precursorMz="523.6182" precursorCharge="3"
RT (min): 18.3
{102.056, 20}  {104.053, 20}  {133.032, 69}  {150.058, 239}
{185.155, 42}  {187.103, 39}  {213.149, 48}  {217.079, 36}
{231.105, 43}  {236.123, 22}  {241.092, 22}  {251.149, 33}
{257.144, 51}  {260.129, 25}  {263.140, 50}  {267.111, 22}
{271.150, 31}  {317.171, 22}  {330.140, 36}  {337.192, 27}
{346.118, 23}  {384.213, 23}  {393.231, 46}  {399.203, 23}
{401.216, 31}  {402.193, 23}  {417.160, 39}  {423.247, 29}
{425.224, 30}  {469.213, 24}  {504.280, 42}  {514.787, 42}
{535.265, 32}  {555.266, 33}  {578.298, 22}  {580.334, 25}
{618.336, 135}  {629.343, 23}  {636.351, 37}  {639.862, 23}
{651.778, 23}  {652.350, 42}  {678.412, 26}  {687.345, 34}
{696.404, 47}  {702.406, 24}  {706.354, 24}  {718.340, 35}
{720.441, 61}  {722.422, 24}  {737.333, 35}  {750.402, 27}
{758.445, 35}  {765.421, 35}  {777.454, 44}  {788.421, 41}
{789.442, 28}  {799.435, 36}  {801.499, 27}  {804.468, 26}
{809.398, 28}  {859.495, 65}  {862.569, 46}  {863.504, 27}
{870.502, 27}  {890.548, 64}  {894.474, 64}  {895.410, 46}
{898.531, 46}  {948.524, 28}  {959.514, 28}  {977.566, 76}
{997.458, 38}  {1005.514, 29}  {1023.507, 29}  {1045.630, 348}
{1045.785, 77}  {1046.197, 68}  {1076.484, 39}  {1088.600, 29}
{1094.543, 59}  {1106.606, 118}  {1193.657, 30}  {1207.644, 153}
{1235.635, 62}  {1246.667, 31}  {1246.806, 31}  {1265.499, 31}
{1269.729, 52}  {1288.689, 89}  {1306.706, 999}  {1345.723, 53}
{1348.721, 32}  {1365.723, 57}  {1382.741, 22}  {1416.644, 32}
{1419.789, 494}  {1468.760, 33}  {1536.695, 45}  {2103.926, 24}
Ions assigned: 102.06 (immonium E), 104.05 (immonium M), 150.06 (y1), 251.15 (int. HL), 263.14 (y2), 417.16 (int. SEEA), 618.34 (b11^2), 720.44 (b6), 777.45 (b7), 890.55 (b8), 977.57 (b9), 1088.60 (b10-H2O), 1106.61 (b10), 1288.69 (b12-H2O), 1306.71 (b12), 1419.79 (b13)
Top candidate: IVKHLEGLSEEAIM
Conf.: 99%
Mods: none
Calculated mass: 1567.8280 Da
Source protein: Phosphoglycerate mutase 1 (PGAM1, P18669)
Protein's organism: Homo sapiens
Precursor neutral mass: 1567.833 Da
Residues whose order the peaks leave open: I1-E6

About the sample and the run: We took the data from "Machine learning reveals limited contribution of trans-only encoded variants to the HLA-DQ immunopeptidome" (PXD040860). The origin of the sample is Homo sapiens. Which protease was used? None; the peptides were measured undigested. Acquired on TripleTOF 5600.